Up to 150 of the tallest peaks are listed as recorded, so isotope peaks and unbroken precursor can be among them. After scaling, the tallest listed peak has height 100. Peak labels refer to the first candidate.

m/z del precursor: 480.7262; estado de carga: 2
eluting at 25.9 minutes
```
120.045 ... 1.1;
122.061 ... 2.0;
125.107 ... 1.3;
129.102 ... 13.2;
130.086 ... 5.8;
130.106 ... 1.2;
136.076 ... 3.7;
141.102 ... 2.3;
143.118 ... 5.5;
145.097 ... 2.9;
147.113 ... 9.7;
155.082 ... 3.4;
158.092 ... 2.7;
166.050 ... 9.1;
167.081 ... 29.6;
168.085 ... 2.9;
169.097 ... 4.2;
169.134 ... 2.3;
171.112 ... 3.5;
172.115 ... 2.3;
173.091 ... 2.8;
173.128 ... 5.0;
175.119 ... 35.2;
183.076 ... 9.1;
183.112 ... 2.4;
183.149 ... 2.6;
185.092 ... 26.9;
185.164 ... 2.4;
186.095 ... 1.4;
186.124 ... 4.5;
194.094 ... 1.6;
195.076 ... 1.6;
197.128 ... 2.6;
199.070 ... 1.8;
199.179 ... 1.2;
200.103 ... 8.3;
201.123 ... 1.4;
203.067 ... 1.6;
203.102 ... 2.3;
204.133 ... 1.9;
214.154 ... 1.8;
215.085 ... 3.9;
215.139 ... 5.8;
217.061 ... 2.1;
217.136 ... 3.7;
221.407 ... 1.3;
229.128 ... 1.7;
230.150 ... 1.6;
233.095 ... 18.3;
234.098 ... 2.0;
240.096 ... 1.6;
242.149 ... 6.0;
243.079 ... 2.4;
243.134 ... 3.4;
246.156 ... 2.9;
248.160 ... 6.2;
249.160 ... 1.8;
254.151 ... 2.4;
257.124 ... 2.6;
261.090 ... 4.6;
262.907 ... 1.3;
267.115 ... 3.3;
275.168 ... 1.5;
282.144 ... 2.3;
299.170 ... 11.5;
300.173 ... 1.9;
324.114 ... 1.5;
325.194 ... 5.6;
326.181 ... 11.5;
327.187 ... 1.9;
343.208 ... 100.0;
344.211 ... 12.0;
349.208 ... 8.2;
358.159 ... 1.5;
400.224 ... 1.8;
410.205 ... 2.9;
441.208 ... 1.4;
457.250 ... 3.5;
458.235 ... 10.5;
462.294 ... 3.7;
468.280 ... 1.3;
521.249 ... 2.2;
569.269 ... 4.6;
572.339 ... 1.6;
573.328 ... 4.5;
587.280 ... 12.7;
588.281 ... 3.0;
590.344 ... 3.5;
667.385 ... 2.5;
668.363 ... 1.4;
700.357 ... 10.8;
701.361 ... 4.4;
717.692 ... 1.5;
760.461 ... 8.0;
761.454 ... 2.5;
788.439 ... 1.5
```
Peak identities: 175.119 y1 | 246.156 y2 | 343.208 y3 | 458.235 y4 | 587.280 y5 | 700.357 y6 | 261.090 b2 | 158.092 y1-NH3 | 229.128 y2-NH3 | 326.181 y3-NH3 | 441.208 y4-NH3 | 569.269 y5-H2O | 243.079 b2-H2O | 233.095 a2 | 141.102 internal PA-CO | 169.097 internal PA | 215.139 internal LE-CO | 243.134 internal LE | 358.159 internal LED | 234.098 a2 iso1 | 327.187 y3-NH3 iso1 | 344.211 y3 iso1 | 588.281 y5 iso1 | 701.361 y6 iso1
What it could be:
1. EMLEDPAR | 99%
Mods: none
Calculated monoisotopic mass: 959.4382 Da
Cleavages seen: 6 of 7
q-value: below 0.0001
Source protein: Dihydrolipoyllysine-residue succinyltransferase component of 2-oxoglutarate dehydrogenase complex (sucB, B4ESR0)
Location: 390-397
Organism: Proteus mirabilis
Observed mass: 959.438 Da
Order taken from the database: E1-M2

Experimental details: The study covers Candida albicans and Proteus mirabilis HI4320. Recorded for this sample: strain: HI4320; medium: KBM cell culture medium; treatment: none (unconditioned medium); time: 5 h. The enzyme used for digestion was trypsin. The mass spectrometer used for acquisition was Q Exactive HF.